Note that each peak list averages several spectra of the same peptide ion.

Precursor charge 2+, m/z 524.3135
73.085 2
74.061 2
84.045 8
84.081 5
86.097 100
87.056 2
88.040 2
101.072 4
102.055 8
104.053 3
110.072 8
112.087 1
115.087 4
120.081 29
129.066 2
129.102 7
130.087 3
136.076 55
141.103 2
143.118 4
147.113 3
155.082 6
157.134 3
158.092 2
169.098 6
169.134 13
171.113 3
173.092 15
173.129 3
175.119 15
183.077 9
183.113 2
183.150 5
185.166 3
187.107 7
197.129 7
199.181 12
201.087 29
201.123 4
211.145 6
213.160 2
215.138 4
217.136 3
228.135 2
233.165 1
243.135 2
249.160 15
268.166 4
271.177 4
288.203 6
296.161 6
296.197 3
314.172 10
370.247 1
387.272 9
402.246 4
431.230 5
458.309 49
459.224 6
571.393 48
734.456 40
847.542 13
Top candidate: EALYIAVLR, very high
Molecular formula: C49H82N12O13
Calculated monoisotopic mass: 1046.6124 Da
Explained intensity: 70%
Backbone bonds with an ion: 7 of 8
Protein match: HTH-type transcriptional regulator RutR (rutR, P0ACU2)
Organism: Escherichia coli
Identified fragments: 175.119 [y1] | 288.203 [y2] | 387.272 [y3] | 458.309 [y4] | 571.393 [y5] | 734.456 [y6] | 847.542 [y7] | 201.087 [b2] | 314.172 [b3] | 158.092 [y1-17] | 271.177 [y2-17] | 370.247 [y3-17] | 183.077 [b2-18] | 296.161 [b3-18] | 459.224 [b4-18] | 102.055 [a1] | 173.092 [a2] | 143.118 [int(AV-28)] | 171.113 [int(AV)] | 185.166 [int(VL-28)] | 213.160 [int(VL)] | 84.045 [imm E-18] | 86.097 [imm L/I] | 112.087 [imm R-17] | 136.076 [imm Y]

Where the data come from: The sample was obtained from Escherichia coli. Which fragmentation method? HCD.